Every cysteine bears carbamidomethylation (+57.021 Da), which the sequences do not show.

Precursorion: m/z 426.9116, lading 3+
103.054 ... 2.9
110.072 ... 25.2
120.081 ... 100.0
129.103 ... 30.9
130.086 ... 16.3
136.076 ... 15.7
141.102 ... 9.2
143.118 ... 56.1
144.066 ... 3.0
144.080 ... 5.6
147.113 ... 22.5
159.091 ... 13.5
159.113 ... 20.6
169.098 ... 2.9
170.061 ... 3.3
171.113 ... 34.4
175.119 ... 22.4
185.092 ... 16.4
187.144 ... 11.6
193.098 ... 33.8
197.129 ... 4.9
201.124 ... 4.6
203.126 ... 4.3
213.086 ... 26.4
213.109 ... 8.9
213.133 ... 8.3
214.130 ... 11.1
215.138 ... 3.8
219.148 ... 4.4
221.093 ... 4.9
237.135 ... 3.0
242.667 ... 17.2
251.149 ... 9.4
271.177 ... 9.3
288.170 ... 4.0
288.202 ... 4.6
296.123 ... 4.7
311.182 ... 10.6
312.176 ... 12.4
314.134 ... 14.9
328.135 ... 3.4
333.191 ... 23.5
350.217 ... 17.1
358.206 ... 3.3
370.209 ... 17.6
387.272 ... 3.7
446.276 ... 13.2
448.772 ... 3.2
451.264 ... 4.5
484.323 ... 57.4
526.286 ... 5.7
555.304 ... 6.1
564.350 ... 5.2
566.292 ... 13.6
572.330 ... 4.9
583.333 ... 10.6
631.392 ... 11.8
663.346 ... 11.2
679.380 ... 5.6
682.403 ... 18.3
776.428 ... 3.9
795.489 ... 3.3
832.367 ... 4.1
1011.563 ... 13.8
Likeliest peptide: VAPDTIVHIWK (confidence 99%)
Precursor error: -0.2 ppm
Matched intensity: 41%
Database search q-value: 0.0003
Organism: Dreissena polymorpha
Measured neutral mass: 1277.713 Da
Order taken from the database: V1-A2
Marked peaks: 110.07 = imm H; 129.10 = y(1)-H2O; 130.09 = y(1)-NH3; 143.12 = a(2); 147.11 = y(1); 159.09 = imm W; 171.11 = b(2); 296.12 = int(PDT-H2O); 314.13 = int(PDT); 333.19 = y(2); 350.22 = int(IVH); 370.21 = y(9)³⁺; 446.28 = y(3); 448.77 = y(7)²⁺; 451.26 = int(TIVH); 526.29 = int(PDTIV); 583.33 = y(4); 663.35 = int(PDTIVH); 682.40 = y(5); 795.49 = y(6); 1011.56 = y(8)

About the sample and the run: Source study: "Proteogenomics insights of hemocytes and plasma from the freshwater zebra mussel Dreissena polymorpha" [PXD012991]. Taxonomy: Dreissena polymorpha. Protein cleavage by trypsin. The measurements were made on Q Exactive.